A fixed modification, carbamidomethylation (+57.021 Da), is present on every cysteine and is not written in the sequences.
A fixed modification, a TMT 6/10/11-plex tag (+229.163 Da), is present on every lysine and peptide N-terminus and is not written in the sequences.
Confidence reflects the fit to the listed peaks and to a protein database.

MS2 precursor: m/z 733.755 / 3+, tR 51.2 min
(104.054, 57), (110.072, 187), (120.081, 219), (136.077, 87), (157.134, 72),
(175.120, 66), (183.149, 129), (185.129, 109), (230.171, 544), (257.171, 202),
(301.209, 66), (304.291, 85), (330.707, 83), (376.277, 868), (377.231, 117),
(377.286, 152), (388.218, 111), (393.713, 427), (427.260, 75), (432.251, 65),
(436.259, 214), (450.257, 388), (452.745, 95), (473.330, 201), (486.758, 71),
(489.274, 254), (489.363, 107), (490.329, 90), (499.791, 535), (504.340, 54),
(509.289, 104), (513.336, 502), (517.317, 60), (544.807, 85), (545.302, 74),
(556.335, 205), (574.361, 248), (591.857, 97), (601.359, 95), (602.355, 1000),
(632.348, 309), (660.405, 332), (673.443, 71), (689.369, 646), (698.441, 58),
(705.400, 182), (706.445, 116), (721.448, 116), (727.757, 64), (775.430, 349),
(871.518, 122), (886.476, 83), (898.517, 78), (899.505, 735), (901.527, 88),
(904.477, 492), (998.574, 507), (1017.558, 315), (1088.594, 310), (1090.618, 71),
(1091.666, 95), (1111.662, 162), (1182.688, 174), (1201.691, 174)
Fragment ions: y(1)+ +K 376.28 | y(2)+ +H 513.34 | y(2)++ 257.17 | y(3)+ +F 660.41 | y(3)++ 330.71 | y(4)+ +D 775.43 | y(4)++ 388.22 | y(5)+ +E 904.48 | y(5)++ 452.75 | y(6)+ +I 1017.56 | y(6)++ 509.29 | y(7)+ +A 1088.59 | y(7)++ 544.81 | y(8)+ +L 1201.69 | y(14)++ 898.52 | b(3)+ +SSL 517.32 | b(4)+ +D 632.35 | b(5)+ +G 689.37 | b(7)+ +PI 899.51 | b(8)+ +V 998.57 | b(9)+ +L 1111.66 | b(10)+ +A 1182.69 | y(5)-H2O+ 886.48 | precursor-H2O+++ 727.76 | internal LA-CO 157.13 | internal LA 185.13 | internal LAIE 427.26 | H immonium 110.07 | F immonium 120.08 | intact tag 230.17
Peptide candidates:
1. SSLDGPIVLAIEDFHK | 99%
Molecular formula: C95[13C]8H165N21[15N]2O29
Matched intensity: 58%
Organism: Rattus norvegicus
Observed mass: 2198.243 Da
Stretches of unproven order: S1-S2, P6-I7

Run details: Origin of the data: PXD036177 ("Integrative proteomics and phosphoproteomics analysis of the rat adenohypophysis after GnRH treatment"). Taxonomy: Rattus norvegicus. The study asks how gonadotropin-releasing hormone (GnRH) stimulation changes protein abundance and protein phosphorylation in the rat adenohypophysis, in relation to FSH synthesis and secretion. Male rats received a GnRH analog (gonadorelin) or served as negative controls, three pooled replicates per group. Samples were TMT-labelled, combined, fractionated by high-pH HPLC and analysed for the proteome and an IMAC-enriched phosphoproteome. Proteins were proteolysed with trypsin. MS2 spectra: HCD, acquired on Q Exactive HF.